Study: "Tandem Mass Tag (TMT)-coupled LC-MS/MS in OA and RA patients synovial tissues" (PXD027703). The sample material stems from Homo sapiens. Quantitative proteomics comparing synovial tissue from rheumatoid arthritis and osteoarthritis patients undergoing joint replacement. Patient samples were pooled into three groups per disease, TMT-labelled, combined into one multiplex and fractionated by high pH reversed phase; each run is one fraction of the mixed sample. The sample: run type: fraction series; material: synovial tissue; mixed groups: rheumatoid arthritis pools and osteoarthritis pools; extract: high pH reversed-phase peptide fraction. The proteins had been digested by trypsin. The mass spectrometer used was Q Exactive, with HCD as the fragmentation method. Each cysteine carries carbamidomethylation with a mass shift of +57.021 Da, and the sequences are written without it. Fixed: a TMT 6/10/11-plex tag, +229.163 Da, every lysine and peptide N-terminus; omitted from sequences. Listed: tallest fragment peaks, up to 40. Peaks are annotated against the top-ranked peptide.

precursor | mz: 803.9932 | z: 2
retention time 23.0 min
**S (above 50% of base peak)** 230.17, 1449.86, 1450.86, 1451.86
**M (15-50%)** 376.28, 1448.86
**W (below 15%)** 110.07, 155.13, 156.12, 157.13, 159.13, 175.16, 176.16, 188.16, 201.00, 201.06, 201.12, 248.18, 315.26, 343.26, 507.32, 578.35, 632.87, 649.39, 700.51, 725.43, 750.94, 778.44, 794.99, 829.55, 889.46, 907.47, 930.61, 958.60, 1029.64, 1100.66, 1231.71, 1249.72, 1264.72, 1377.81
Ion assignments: y1 (376.28); y2 (507.32); y3 (578.35); y4 (649.39); y5 (778.44); y6 (907.47); y7 (1264.72); y7++ (632.87); b1 (343.26); b2 (700.51); b3 (829.55); b4 (958.60); b5 (1029.64); b6 (1100.66); b7 (1231.71); y6-H2O (889.46); a1 (315.26); a4 (930.61); precursor-H2O++ (794.99); tag ion (230.17)
Best hit: LKEEAAMK (99%)
Molecular formula: C63[13C]12H130N13[15N]3O19S
Monoisotopic mass: 1605.9732 Da
Precursor mass error: -0.9 ppm
Share of listed intensity explained: 47%
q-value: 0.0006
From protein: Protein FAM162A (FAM162A, Q96A26)
Position in protein: 143-150
Order not shown by the fragments: none